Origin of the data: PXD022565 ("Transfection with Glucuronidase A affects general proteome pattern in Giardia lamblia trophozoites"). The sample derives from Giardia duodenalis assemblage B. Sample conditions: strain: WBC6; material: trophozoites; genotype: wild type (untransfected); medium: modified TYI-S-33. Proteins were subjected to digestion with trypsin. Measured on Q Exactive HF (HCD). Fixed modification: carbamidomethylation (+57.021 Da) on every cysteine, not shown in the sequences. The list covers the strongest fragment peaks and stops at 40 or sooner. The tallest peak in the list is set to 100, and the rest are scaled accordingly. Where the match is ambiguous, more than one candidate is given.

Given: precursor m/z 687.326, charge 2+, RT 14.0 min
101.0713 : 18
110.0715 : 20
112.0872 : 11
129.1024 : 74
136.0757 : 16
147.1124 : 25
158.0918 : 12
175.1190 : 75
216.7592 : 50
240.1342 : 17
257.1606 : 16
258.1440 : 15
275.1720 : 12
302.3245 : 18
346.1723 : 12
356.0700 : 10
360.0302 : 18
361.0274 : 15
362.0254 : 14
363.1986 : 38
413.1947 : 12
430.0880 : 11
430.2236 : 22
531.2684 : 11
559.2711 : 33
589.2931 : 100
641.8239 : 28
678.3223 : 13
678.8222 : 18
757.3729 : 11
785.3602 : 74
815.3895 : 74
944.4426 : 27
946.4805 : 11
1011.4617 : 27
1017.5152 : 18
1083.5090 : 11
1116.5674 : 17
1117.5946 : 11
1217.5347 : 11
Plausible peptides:
#1 LCREPEPETSR	0.99
PTMs: only the fixed ones; Molecular formula: C55H92N18O21S; Monoisotopic mass: 1372.6405 Da; Explained intensity: 55%; Cleavages seen: 5 of 10; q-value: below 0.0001; Precursor neutral mass: 1372.637 Da; Residues the ladder does not order: L1-R3, P5-E6, P7-E8, T9-S10
Marked peaks:
101.0713 : 18 <unassigned>
110.0715 : 20 <unassigned>
112.0872 : 11 <imm. R-NH3>
129.1024 : 74 <unassigned>
136.0757 : 16 <unassigned>
147.1124 : 25 <unassigned>
158.0918 : 12 <y1-NH3>
175.1190 : 75 <y1>
216.7592 : 50 <unassigned>
240.1342 : 17 <unassigned>
257.1606 : 16 <unassigned>
258.1440 : 15 <unassigned>
275.1720 : 12 <unassigned>
302.3245 : 18 <unassigned>
346.1723 : 12 <y3-NH3>
356.0700 : 10 <unassigned>
360.0302 : 18 <unassigned>
361.0274 : 15 <unassigned>
362.0254 : 14 <unassigned>
363.1986 : 38 <y3>
413.1947 : 12 <b3-NH3>
430.0880 : 11 <unassigned>
430.2236 : 22 <b3>
531.2684 : 11 <a4>
559.2711 : 33 <b4>
589.2931 : 100 <y5>
641.8239 : 28 <unassigned>
678.3223 : 13 <p-H2O^2>
678.8222 : 18 <p-NH3^2>
757.3729 : 11 <unassigned>
785.3602 : 74 <b6>
815.3895 : 74 <y7>
944.4426 : 27 <y8>
946.4805 : 11 <unassigned>
1011.4617 : 27 <b8>
1017.5152 : 18 <unassigned>
1083.5090 : 11 <y9-NH3>
1116.5674 : 17 <unassigned>
1117.5946 : 11 <unassigned>
1217.5347 : 11 <unassigned>